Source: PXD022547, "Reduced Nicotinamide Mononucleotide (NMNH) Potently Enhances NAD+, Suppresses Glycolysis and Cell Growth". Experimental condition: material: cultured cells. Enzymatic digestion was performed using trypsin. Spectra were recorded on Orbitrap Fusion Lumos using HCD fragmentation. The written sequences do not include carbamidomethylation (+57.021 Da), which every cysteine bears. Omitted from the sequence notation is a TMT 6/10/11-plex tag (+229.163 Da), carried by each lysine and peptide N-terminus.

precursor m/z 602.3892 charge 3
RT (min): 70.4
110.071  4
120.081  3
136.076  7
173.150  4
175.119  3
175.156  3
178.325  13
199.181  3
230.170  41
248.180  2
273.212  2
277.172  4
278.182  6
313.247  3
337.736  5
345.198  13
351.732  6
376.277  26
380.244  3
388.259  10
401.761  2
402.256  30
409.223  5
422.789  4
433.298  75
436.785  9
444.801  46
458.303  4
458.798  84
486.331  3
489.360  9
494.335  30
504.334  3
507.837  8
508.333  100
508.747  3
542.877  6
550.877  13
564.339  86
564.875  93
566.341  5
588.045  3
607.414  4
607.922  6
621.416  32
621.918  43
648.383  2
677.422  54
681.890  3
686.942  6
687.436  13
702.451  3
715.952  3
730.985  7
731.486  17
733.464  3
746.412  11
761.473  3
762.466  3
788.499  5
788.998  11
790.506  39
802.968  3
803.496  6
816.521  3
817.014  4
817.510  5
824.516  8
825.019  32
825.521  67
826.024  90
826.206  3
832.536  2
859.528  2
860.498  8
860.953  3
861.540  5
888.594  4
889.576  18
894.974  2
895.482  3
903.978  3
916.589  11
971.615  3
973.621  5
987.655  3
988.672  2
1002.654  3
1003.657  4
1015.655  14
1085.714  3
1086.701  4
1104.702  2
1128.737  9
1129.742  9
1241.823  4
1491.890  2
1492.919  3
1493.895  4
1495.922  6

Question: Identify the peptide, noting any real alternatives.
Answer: DKTLVLLMGK
Estimated confidence: confident, 99%

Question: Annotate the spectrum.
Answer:
cleaved tag 230.170
b1 345.198
b2 2+ 351.732
y1 376.277
b3 2+ 402.256
y2 433.298
b4 2+ 458.798
b5 2+ 508.333
y3 564.339
b6 2+ 564.875
b7 2+ 621.416
b7 2+ iso1 621.918
y4 677.422
b8 2+ 686.942
b2 702.451
y9 2+ 730.985
y5 790.506
b3 803.496
a4 888.594
y6 889.576
b4 916.589
y7 1002.654
y7 iso1 1003.657
b5 1015.655
b6 1128.737
b6 iso1 1129.742
b7 1241.823

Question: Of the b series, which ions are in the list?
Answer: b1, b2, b3, b4, b5, b6, b7 and b8.

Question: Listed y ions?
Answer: y1, y2, y3, y4, y5, y6, y7 and y9.

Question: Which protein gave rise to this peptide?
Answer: Profilin-1 (PFN1, P07737), residues 107 to 116.